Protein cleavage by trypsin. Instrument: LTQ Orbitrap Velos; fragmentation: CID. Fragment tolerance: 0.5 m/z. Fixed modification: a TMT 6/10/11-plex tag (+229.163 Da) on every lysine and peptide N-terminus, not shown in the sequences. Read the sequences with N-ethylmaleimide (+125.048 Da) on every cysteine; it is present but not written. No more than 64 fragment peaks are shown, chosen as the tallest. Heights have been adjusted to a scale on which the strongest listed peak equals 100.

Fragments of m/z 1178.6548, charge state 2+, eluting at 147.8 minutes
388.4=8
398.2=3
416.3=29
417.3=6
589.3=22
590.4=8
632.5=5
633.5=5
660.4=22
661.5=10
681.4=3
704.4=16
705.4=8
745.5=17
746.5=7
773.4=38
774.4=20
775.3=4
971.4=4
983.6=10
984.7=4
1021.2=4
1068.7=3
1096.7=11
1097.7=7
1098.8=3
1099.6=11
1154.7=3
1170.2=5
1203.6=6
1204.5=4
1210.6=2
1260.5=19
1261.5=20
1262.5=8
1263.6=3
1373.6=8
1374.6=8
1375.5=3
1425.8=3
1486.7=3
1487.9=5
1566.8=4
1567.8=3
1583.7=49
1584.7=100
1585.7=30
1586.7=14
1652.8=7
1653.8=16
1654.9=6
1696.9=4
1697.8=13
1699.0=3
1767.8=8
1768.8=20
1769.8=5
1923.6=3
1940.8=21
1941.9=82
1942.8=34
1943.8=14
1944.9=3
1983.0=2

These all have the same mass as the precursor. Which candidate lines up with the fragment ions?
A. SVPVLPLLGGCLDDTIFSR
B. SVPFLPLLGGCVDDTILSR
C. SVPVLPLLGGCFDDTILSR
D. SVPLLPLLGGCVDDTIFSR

Option B. The b and y ions that match come to 3 for A, 18 for B, 7 for C and 5 for D.

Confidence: 0.90
What each peak is:
mz,ion
589.3,y5
704.4,y6
1203.6,y10
1260.5,y11
1373.6,y12
1486.7,y13
1583.7,y14
1696.9,y15
1940.8,y17
416.3,b2
660.4,b4
773.4,b5
983.6,b7
1096.7,b8
1210.6,b10
1652.8,b13
1767.8,b14
1566.8,y14-NH3
398.2,b2-H2O
388.4,a2
632.5,a4
745.5,a5
1068.7,a8
417.3,b2 isotope
590.4,y5 isotope
661.5,b4 isotope
705.4,y6 isotope
774.4,b5 isotope
984.7,b7 isotope
1097.7,b8 isotope
1204.5,y10 isotope
1374.6,y12 isotope
1567.8,y14-NH3 isotope